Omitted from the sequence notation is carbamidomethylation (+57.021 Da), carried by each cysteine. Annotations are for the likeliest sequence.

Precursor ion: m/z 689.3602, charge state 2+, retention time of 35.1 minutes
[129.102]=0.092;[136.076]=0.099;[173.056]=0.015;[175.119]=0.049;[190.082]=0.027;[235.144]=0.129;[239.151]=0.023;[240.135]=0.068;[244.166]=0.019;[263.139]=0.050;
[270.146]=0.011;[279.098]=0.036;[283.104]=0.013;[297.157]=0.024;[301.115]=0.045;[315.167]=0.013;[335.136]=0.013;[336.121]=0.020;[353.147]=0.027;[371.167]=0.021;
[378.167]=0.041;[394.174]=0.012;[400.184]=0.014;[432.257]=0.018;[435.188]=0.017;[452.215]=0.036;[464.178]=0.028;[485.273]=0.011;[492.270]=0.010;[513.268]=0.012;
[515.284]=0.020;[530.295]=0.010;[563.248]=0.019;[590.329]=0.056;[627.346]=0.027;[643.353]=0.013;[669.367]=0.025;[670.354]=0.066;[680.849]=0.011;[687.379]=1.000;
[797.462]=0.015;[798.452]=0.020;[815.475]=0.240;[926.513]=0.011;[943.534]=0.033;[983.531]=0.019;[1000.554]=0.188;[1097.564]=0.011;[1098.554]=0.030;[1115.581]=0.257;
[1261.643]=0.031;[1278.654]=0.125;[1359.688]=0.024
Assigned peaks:
175.119  y1+ +R
432.257  y4+ +SGL
590.329  y6+ +GT
687.379  y7+ +P
815.475  y8+ +K
943.534  y9+ +Q
1000.554  y10+ +G
1115.581  y11+ +D
1278.654  y12+ +Y
263.139  b2+ +VY
378.167  b3+ +D
435.188  b4+ +G
563.248  b5+ +Q
669.367  y7-H2O+
670.354  y7-NH3+
797.462  y8-H2O+
798.452  y8-NH3+
926.513  y9-NH3+
983.531  y10-NH3+
492.270  y10-NH3++
1097.564  y11-H2O+
1098.554  y11-NH3+
235.144  a2+
680.849  parent-NH3++
173.056  int. DG
279.098  int. YD
301.115  int. DGQ
336.121  int. YDG
400.184  int. PGTSG
464.178  int. YDGQ
513.268  int. PGTSGL
136.076  Imm-Y
Call: VYDGQKPGTSGLR, very high, 99%
Mods: none
Chemical formula: C59H96N18O20
Calculated mass: 1376.7048 Da
Precursor mass error: +0.7 ppm
Backbone bonds with an ion: 9 of 12
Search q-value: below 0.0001
From protein: phosphoglucomutase (alpha-D-glucose-1,6-bisphosphate-dependent) (g.40276, A0A1B6GLN0)
Position in protein: 12-24

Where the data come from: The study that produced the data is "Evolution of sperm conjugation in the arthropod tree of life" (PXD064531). Sample conditions: organism: Cuerna striata; material: spermatostyles (pooled from several males); extract: SDS-PAGE gel slice, in-gel tryptic digest; fraction: gel slice 2. The digesting enzyme was trypsin. The measurements were made on Orbitrap Fusion Lumos.